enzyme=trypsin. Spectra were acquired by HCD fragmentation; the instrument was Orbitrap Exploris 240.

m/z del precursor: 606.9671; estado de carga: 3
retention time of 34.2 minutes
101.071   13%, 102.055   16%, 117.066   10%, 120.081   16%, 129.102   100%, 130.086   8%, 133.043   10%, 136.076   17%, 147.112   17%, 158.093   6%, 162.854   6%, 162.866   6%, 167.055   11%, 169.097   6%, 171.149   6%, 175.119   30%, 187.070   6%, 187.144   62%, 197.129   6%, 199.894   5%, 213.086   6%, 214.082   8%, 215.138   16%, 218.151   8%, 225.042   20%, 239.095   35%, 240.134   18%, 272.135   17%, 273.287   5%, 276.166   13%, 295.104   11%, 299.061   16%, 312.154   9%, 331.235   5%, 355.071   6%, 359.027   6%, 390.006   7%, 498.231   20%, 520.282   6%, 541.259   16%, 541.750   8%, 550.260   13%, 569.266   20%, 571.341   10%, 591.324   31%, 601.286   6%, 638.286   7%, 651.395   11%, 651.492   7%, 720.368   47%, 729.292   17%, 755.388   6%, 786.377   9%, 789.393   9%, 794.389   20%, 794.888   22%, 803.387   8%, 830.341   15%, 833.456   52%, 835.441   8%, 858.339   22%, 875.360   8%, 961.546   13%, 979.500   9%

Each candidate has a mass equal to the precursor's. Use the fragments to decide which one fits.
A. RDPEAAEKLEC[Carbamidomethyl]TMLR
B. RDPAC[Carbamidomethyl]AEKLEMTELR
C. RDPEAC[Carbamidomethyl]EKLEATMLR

C - RDPEAC[Carbamidomethyl]EKLEATMLR. Matching the b and y ions to the spectrum gives 5 for A, 2 for B and 12 for C.

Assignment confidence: 0.99
Ion assignments: y1 175.119, y4 520.282, y5 591.324, y6 720.368, y7 833.456, y8 961.546, b2 272.135, b4 498.231, b5 569.266, b6 729.292, b7 858.339, b9++ 550.260, y1-NH3 158.093, b9-H2O++ 541.259, b9-NH3++ 541.750, a7 830.341, precursor-NH3+++ 601.286, imm. E 102.055, imm. C(cam) 133.043